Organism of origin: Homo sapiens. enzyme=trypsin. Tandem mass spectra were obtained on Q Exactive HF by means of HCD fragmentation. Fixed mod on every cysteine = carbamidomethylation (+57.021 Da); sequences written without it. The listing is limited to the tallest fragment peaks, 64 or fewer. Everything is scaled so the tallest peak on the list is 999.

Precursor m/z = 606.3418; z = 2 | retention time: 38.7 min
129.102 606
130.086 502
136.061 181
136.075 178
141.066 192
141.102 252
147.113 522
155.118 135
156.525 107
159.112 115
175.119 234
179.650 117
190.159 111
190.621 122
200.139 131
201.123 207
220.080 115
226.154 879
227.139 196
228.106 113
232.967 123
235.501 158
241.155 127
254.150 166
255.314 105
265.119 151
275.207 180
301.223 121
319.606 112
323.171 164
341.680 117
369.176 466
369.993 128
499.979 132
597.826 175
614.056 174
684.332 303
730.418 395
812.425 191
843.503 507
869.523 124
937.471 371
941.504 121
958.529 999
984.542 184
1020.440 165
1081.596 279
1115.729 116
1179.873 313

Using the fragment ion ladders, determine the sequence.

Given a precursor m/z of 606.3418 and a charge of 2+, the neutral mass equals 1210.669 Da.

y ladder, starting at 19.018 for water plus a proton, read from the C-terminus:
y1 147.113: +128.095 = K
y2 275.207: +128.094 = K
y? 730.418: +455.211 = unidentified residues
y? 843.503: +113.085 = L/I
y? 958.529: +115.026 = D
Delta mass, final y ion to intact peptide (MH+): 253.15 = maybe P + R; order not shown

b series, read from the N-terminus, starting from a proton (1.007):
b1 141.066: +140.059 = N with the terminal +26.02
b2 254.150: +113.084 = L/I
b3 369.176: +115.026 = D
b? 937.471: +568.295 = unidentified residues
The whole peptide (MH+ - H2O) lies 256.19 above the last b ion, matching maybe K + K

What the steps support is (+26.02)-NLDL(455.211 Da)KK; they leave the rest open. Read L as L or I.

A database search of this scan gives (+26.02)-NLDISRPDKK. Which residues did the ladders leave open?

455.211 Da is SRPD, whose residues add up to 455.213.
Calculated mass 1210.667 Da; observed 1210.669 Da.

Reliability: 85%
Peak identities:
y1	147.113
y2	275.207
y6	730.418
y7	843.503
y8	958.529
b1	141.066
b2	254.150
b3	369.176
b8	937.471
y1-H2O	129.102
y1-NH3	130.086
y8-NH3	941.504
a2	226.154
precursor-NH3²⁺	597.826
internal IS	201.123